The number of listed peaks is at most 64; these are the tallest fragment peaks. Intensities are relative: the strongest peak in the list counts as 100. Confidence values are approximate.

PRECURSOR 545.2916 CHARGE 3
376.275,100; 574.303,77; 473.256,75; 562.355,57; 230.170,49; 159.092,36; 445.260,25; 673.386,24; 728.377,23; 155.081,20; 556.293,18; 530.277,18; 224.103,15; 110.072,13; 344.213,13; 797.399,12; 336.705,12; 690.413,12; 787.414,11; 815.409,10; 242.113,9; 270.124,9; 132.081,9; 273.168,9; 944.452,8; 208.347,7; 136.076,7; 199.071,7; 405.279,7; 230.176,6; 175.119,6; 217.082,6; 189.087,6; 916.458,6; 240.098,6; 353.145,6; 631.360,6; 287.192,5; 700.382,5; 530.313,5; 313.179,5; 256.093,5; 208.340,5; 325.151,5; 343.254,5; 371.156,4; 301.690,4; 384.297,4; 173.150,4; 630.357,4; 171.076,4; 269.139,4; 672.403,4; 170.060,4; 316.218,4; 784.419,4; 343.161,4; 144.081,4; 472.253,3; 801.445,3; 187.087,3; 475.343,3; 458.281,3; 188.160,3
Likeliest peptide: (+229.16)-GGETPGSEQWK(+229.16)
Probability correct: 0.99
Other candidates: n/a
PTMs: a TMT 6/10/11-plex tag on the N-terminus and a TMT 6/10/11-plex tag on K11 | Error: +1.0 ppm | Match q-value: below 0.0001 | Species: Homo sapiens
Marked peaks:
376.28: y1
574.30: b4
473.26: b3
562.36: y2
230.17: intact tag
159.09: imm W
445.26: a3
673.39: y3-NH3
728.38: b6
155.08: int. PG
556.29: b4-H2O
224.10: int. PGS-H2O
344.21: b2
797.40: b7-H2O
690.41: y3
787.41: a7
815.41: b7
242.11: int. PGS
273.17: y2-NH3²⁺
944.45: b8
199.07: int. SE-H2O
217.08: int. SE
189.09: int. SE-CO
916.46: a8
287.19: b1
700.38: a6
371.16: int. PGSE
672.40: y3-H2O
316.22: a2
343.16: int. TPGS
801.45: y4-H2O

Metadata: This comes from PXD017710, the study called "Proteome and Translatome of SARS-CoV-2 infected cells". In terms of species, the sample is from Homo sapiens. Sample details: run type: fraction series; material: cells; fraction: 3. Digestion of the proteins employed trypsin. MS instrument: Q Exactive HF | fragmentation: HCD.